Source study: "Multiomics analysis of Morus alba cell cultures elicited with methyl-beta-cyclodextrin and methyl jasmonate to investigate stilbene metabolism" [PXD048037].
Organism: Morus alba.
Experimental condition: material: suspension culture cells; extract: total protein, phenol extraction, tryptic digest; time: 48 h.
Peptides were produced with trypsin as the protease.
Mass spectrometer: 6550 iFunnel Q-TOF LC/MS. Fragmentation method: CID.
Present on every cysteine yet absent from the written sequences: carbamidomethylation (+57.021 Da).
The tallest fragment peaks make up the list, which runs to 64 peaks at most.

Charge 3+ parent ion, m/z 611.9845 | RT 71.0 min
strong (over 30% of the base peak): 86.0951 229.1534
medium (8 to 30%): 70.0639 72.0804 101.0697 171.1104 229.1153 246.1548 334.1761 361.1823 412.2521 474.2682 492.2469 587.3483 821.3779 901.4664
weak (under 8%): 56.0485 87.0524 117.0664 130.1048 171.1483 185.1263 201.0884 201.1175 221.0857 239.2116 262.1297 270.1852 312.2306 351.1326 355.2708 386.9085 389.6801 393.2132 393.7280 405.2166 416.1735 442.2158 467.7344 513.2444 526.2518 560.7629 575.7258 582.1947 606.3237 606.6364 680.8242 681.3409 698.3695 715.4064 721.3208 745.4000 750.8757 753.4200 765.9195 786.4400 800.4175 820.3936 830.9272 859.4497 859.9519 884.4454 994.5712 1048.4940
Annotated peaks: 72.0804 (imm V), 86.0951 (imm L/I), 101.0697 (imm Q), 185.1263 (internal LA), 246.1548 (y2), 334.1761 (b3), 361.1823 (y3), 393.7280 (y7^2+), 405.2166 (b4), 474.2682 (y4), 492.2469 (b5), 587.3483 (y5), 698.3695 (y6-NH3), 715.4064 (y6), 721.3208 (b7), 750.8757 (y14^2+), 786.4400 (y7), 820.3936 (b8), 884.4454 (y8-NH3), 901.4664 (y8), 1048.4940 (b10)
Best candidate: YGLASDNVIDAQLIDAR
Reliability: near certain, 99%
Also possible: nothing close
Theoretical neutral mass: 1832.9268 Da
Precursor mass error: +2.6 ppm
Share of listed intensity explained: 49%
Cleavages seen: 12 of 16
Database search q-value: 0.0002
Protein: DA protein (A0A6C0TJ96)
Residues: 199-215